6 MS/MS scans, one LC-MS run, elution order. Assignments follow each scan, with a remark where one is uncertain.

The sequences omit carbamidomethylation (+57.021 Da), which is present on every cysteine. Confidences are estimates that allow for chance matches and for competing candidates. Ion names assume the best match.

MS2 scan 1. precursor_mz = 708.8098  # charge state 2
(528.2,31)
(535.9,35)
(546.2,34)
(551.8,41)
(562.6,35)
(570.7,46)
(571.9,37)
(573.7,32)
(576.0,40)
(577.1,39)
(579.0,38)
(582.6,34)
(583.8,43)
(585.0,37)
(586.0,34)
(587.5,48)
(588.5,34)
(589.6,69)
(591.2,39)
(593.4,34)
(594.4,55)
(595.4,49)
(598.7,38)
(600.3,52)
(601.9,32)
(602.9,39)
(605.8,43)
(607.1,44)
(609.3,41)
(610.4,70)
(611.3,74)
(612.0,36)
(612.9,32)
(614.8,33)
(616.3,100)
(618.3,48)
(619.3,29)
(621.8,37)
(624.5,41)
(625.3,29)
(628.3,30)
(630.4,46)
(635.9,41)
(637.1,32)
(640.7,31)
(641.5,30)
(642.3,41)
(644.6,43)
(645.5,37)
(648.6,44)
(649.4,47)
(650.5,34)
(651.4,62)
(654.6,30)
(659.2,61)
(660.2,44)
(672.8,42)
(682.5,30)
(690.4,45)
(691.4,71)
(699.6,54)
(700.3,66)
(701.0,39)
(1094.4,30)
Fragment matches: b5 at 611.3 | y5 at 691.4 | y8 at 1094.4
ID: KGHCQDINECR (almost certain)
Mods: only the fixed ones | Error: +1.1 ppm | Intensity explained: 6% | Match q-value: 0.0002 | Taxon: Homo sapiens

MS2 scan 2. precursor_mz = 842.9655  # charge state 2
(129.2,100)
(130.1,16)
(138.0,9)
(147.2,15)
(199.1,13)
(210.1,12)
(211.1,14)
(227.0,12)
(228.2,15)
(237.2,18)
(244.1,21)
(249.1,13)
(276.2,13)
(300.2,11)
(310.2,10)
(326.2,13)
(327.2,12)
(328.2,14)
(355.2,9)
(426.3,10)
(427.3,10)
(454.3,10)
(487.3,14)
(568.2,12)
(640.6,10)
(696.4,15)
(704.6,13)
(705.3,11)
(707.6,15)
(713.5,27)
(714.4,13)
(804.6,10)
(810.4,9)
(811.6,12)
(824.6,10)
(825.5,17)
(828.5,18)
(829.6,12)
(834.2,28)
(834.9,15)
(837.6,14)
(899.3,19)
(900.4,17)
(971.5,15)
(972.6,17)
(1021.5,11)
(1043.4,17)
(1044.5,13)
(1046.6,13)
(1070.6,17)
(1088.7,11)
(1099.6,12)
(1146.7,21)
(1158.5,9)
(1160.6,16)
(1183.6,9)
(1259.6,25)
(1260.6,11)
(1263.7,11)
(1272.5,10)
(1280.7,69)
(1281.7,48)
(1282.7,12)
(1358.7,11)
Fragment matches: no ion series assigned
ID: none found

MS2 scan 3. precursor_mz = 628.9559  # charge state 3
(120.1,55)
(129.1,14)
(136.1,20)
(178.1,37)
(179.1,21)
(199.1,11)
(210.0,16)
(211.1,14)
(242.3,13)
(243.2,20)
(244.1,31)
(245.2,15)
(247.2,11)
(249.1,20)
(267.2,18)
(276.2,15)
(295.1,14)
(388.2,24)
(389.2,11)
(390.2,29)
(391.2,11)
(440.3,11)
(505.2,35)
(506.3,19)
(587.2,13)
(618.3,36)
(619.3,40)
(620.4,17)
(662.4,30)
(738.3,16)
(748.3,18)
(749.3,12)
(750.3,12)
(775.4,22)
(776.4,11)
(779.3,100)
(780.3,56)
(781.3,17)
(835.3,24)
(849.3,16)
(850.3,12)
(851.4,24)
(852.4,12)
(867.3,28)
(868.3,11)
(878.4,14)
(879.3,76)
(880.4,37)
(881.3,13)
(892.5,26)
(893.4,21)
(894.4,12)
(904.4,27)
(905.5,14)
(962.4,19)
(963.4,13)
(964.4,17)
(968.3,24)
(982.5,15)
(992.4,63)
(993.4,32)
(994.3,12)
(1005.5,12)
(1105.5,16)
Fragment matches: imm. F at 120.1 | y1-18 at 129.1 | y6^2 or b7^2 at 390.2 | y5 at 619.3 | y5 isotope at 620.4 | y6 or b7 at 779.3 | y15^2 at 879.3 | b9 at 992.4 | b9 isotope at 993.4
ID: QTTAM[Oxidation]VMRGNCSFHTK (less likely); QTTAMVM[Oxidation]RGNCSFHTK (less likely)

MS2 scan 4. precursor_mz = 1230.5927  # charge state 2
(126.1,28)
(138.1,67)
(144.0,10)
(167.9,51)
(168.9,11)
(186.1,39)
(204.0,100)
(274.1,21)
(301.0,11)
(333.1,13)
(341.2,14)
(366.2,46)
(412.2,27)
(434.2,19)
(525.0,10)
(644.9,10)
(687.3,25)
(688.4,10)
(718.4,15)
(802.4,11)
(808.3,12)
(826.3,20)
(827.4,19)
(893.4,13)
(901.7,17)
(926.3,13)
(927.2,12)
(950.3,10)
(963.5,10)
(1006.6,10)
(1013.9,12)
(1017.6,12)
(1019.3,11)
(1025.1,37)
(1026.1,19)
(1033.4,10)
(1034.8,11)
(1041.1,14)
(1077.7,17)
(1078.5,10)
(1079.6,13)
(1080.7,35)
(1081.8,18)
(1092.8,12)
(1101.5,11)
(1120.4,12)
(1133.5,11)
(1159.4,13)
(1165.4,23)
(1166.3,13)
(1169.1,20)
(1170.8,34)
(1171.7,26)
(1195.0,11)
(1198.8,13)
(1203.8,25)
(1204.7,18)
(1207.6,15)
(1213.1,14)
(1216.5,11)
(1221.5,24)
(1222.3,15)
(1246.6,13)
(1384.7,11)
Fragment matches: y2 at 333.1 | b4 at 412.2 | y3 at 434.2 | y6 at 718.4 | y18^2 at 1025.1 | b11 at 1077.7 | y21^2 at 1195.0 | precursor-18^2 at 1221.5 | y10 at 1246.6
ID: APDQPGEGVLLHYSYDNGITWK (highly likely)
Mods: none | Error: -2.0 ppm | Intensity explained: 14% | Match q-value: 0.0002 | Taxon: Homo sapiens

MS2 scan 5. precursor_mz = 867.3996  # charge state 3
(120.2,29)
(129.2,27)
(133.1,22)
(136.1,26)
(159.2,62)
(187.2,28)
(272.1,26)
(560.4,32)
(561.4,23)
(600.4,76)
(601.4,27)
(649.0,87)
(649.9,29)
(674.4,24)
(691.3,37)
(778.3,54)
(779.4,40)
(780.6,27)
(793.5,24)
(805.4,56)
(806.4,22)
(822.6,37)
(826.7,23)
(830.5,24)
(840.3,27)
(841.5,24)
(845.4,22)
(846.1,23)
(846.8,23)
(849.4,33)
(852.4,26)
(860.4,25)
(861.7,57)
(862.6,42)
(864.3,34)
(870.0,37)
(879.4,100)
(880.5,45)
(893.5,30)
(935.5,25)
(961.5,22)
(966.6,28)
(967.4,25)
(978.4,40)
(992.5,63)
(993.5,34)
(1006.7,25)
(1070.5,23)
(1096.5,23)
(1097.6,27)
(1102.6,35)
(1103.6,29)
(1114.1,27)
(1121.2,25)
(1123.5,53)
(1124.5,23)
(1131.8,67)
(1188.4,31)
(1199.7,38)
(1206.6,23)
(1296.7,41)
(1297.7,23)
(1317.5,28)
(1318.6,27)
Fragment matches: imm. W at 159.2 | b2 at 187.2 | y2 at 272.1 | y5 at 560.4 | b7 at 674.4 | y6 at 691.3 | y7 at 778.3 | b8 at 805.4 | b8 isotope at 806.4 | b16-18^2 at 852.4 | y8 at 879.4 | y8 isotope at 880.5 | y9 at 992.5 | y9 isotope at 993.5 | y10 at 1123.5 | y10 isotope at 1124.5
ID: GESVTVTMDNVGTWMLTSMNSSPR (highly likely)
Mods: none | Error: +2.0 ppm | Intensity explained: 31% | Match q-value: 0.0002 | Taxon: Homo sapiens

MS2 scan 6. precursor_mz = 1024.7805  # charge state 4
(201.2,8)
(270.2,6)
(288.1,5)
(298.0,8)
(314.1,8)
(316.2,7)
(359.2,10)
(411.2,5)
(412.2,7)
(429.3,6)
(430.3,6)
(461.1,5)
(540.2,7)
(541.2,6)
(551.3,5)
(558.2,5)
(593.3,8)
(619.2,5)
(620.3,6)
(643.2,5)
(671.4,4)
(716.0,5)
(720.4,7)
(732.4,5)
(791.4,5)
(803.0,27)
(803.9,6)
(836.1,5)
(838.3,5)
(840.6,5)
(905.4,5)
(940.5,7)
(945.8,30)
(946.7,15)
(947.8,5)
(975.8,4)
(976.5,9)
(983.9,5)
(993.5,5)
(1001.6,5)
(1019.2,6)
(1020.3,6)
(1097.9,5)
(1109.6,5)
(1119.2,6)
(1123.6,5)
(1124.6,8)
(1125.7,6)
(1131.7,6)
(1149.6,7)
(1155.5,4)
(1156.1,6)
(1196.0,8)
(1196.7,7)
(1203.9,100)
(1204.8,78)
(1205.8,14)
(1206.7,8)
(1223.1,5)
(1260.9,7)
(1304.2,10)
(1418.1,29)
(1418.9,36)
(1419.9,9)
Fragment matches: b3-18 at 270.2 | b3 at 288.1 | b4 at 359.2 | b5-18 at 412.2 | b7-18 at 540.2 | b7 at 558.2 | y5 at 619.2 | b8-18 at 671.4 | y6 at 732.4 | y20^3 at 803.0 | y24^3 at 945.8 | y8 at 976.5 | y9 at 1123.6 | b12 at 1149.6 | y20^2 at 1203.9 | y22^2 at 1304.2 | y24^2 at 1418.1
ID: GTEAAGAMFLEAIPMSIPPEVKFNKPFVFLMIEQNTK (highly likely)
Mods: none | Error: +0.1 ppm | Intensity explained: 40% | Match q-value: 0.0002 | Taxon: Homo sapiens

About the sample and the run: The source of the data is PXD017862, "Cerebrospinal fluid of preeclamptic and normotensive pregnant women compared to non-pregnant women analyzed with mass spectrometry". The specimen is from Homo sapiens. The sample: material: cerebrospinal fluid. The enzyme used for digestion was trypsin. Measurements were performed with Orbitrap Fusion Lumos as the instrument. Fragment m/z values are accurate only to about 0.5.